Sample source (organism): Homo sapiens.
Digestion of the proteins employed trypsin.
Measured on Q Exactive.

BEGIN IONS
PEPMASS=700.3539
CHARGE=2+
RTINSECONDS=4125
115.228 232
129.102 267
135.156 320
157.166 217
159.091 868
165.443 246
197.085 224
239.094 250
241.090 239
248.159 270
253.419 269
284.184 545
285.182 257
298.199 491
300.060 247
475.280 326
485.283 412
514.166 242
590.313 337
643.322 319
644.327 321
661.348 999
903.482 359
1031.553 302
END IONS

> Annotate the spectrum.
- y1-H2O+, 129.10
- W immonium, 159.09
- y2+, 248.16
- y4+, 475.28
- y5+, 590.31
- y6-NH3+, 644.33
- y6+, 661.35
- y7+, 903.48
- y8+, 1031.55

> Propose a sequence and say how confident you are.
1) (pyro)-QAWQK(gg)ADINTK [confident, 99%]